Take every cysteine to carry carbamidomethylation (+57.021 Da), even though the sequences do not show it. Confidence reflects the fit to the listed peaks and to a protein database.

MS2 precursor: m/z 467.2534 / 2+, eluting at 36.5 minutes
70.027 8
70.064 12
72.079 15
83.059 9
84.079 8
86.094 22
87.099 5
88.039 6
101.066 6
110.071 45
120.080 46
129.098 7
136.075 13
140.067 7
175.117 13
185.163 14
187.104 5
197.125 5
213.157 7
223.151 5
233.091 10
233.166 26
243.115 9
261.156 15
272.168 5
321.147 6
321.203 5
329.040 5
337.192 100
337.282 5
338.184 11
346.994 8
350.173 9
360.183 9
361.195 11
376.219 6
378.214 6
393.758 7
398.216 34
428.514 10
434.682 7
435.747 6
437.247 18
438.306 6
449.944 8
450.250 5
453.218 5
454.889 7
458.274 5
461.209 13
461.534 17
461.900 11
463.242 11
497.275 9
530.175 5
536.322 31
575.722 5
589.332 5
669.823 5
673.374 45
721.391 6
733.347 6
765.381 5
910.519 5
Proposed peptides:
1. M(+15.99)LHVVYR: 99%
PTMs: oxidation on M1
Formula: C42H68N12O10S
Theoretical neutral mass: 932.4902 Da
Order not fixed by the main ion series: M1-L2
Marked peaks:
imm. V 72.079
imm. L/I 86.094
imm. L/I isotope 87.099
imm. H 110.071
imm. Y 136.075
y1 175.117
b2-H2O 243.115
y5++ 337.192
y2 338.184
y3 437.247
y4 536.322
y5 673.374

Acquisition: Organism(s): Morus alba. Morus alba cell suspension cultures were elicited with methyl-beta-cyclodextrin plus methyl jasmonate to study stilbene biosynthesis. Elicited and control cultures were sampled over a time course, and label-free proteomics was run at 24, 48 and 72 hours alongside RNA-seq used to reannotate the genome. Sample details: material: suspension culture cells; extract: total protein, phenol extraction, tryptic digest. Peptides were generated by digestion with trypsin. Note that the data were acquired on 6550 iFunnel Q-TOF LC/MS with CID fragmentation.